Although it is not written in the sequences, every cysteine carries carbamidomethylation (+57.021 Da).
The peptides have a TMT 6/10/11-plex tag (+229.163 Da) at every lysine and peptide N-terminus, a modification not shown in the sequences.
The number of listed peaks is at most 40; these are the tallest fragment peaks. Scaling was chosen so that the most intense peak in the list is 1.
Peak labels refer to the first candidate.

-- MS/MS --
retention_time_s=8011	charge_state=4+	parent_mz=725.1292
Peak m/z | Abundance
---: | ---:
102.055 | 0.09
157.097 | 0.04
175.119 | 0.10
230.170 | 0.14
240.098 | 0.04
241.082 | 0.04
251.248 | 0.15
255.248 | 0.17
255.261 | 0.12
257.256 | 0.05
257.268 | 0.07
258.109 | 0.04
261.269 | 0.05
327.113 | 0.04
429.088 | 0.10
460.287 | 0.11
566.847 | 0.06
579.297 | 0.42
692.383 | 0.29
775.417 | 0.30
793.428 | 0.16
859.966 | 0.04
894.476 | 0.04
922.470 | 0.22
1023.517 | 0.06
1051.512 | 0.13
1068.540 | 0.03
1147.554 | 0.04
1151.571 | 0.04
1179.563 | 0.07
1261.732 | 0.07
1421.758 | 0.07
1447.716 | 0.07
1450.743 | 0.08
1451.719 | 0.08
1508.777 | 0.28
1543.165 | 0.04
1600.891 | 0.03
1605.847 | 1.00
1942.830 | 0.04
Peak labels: 102.06 is Imm-E, 175.12 is y1, 230.17 is whole tag, 240.10 is internal EQ-H2O, 258.11 is internal EQ, 460.29 is y4, 566.85 is y8^2+, 579.30 is b3, 692.38 is b4, 775.42 is b5-H2O, 793.43 is b5, 859.97 is y13^2+, 894.48 is a6, 922.47 is b6, 1023.52 is a7, 1051.51 is b7, 1151.57 is a8, 1179.56 is b8, 1261.73 is y9, 1421.76 is y10, 1605.85 is y12
Peptide call: YADLTEEQLPSCESLKDTIAR, confident, 99%
Elemental formula: C119[13C]8H207N29[15N]2O43S | Explained intensity: 70% | Bond coverage: 12 of 20 | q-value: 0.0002 | From protein: Phosphoglycerate mutase (A0A3Q2CZN2) | Location: 141-161 | Measured neutral mass: 2896.488 Da

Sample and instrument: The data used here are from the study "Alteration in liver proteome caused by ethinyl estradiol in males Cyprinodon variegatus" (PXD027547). Organism: Cyprinodon variegatus. Sample details: run type: fraction series; material: liver; sex: male; TMT mix: 5 ethinyl estradiol 100 ng/L pools and 5 solvent control (DMSO) pools; time: 7 days exposure. Proteolysis was carried out with trypsin. Instrument for these spectra: LTQ Orbitrap Elite.